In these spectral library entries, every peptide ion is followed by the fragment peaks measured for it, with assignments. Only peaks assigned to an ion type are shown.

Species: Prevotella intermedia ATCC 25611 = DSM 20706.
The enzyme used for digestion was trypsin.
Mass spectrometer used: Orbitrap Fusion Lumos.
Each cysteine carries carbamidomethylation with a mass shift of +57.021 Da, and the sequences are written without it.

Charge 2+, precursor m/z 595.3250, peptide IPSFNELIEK
86.096 | 0.52 [imm. L/I]
102.055 | 0.04 [imm. E]
120.080 | 0.26 [imm. F]
129.102 | 0.31 [y1-H2O]
130.086 | 0.12 [y1-NH3]
147.113 | 0.23 [y1]
157.097 | 0.12 [internal-PS-CO]
167.081 | 0.05 [internal-PS-H2O]
183.149 | 0.16 [a2]
185.092 | 0.22 [internal-PS]
211.143 | 0.07 [b2]
258.145 | 0.14 [y2-H2O]
276.153 | 0.10 [y2]
357.175 | 0.10 [internal-NEL]
389.240 | 0.07 [y3]
446.199 | 0.06 [internal-PSFN]
478.195 | 0.09 [internal-SFNE]
502.322 | 0.11 [y4]
538.786 | 1.00 [y9^2]
688.326 | 0.13 [b6]
745.408 | 0.11 [y6]
892.476 | 0.18 [y7]
979.509 | 0.66 [y8]
1076.562 | 0.30 [y9]
Estimated confidence: 0.99